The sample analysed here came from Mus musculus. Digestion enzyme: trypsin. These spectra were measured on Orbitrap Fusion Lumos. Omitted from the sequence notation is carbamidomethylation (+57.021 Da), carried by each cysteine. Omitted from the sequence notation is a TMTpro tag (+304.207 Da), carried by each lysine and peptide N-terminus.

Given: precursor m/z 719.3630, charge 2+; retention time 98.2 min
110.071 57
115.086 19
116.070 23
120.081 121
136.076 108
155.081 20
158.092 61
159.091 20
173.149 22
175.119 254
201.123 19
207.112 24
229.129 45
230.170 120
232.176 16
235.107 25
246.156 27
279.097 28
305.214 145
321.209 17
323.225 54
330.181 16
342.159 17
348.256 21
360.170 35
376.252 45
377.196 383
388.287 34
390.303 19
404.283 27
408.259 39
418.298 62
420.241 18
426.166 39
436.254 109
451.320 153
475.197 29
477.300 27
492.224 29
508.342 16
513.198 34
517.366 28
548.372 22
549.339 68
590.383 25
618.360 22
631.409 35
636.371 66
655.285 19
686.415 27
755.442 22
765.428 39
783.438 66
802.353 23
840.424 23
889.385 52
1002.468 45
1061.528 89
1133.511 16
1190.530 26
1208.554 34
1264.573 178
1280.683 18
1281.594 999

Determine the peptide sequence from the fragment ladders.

The neutral mass of the precursor (m/z 719.3630, 2+) is 1436.711 Da.

y series, reading in from the C-terminus, initial value water plus a proton (19.018):
y1 175.119: +156.101 = R
y2 246.156: +71.037 = A
y3 377.196: +131.040 = M
y4 492.224: +115.028 = D
y5 655.285: +163.061 = Y
y6 802.353: +147.068 = F
y7 889.385: +87.032 = S
y8 1002.468: +113.083 = L/I
Remaining mass between the last y ion and MH+: 435.25 = M with the terminal +304.21

b ions read from the N-terminal end; the starting point is a proton (1.007):
b1 436.254: +435.247 = M with the terminal +304.21
b2 549.339: +113.085 = L/I
b3 636.371: +87.032 = S
b4 783.438: +147.067 = F
b6 1061.528: +278.090 = tentatively D + Y, or F + M, or M + M(+15.99), order unknown
Difference between MH+ less water and the last b ion: 358.18 = a gap (residues unknown)

The peptide matched here is MISFYDMAR; its mass is calculated as 1436.712 Da. The mass differences alone cannot distinguish L from I.

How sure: 99%
Annotated peaks: y1 (175.12) | y2 (246.16) | y3 (377.20) | y4 (492.22) | y5 (655.29) | y6 (802.35) | y7 (889.39) | y8 (1002.47) | b1 (436.25) | b2 (549.34) | b3 (636.37) | b4 (783.44) | b6 (1061.53) | y1-NH3 (158.09) | y2-NH3 (229.13) | y3-NH3 (360.17) | y4-NH3 (475.20) | b3-H2O (618.36) | b4-H2O (765.43) | a1 (408.26) | a4 (755.44) | int. IS (201.12) | int. SF-CO (207.11) | int. SF (235.11) | int. YD (279.10) | int. FYD (426.17) | int. SFYD (513.20) | imm(F) (120.08) | imm(Y) (136.08) | whole tag (305.21)